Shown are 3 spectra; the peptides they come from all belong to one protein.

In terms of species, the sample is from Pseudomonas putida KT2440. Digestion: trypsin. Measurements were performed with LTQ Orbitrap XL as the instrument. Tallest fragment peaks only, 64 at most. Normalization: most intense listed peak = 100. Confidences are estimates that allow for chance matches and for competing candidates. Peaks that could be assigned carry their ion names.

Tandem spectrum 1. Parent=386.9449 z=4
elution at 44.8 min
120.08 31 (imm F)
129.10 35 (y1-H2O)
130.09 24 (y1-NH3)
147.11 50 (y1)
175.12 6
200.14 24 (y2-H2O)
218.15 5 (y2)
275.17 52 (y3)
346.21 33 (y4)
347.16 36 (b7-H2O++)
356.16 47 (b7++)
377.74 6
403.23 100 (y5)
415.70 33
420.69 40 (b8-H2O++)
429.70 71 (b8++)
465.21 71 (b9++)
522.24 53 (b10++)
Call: GGRDHSTFANVGAGAK - confident

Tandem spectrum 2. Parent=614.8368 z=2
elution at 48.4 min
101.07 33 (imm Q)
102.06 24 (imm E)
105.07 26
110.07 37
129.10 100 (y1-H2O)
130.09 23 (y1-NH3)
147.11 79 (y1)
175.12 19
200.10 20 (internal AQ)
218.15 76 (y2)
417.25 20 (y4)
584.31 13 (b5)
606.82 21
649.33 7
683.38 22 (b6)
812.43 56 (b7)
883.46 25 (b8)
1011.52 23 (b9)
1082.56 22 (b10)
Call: RVEAQVEAQAK - confident

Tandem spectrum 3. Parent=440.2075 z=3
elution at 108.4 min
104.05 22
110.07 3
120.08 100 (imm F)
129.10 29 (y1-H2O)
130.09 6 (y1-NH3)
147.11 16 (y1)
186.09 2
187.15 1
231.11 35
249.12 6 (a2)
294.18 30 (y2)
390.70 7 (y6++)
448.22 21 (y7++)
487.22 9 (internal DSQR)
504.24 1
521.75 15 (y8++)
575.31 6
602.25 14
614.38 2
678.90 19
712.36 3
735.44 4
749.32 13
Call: EFFDSQRDFK - confident

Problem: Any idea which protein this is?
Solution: Outer membrane porin F (oprF, Q88L46).

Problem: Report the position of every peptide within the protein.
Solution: EFFDSQRDFK (39-48), GGRDHSTFANVGAGAK (125-140), RVEAQVEAQAK (334-344).

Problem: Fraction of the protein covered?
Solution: Covered residues: 37/344 (11%).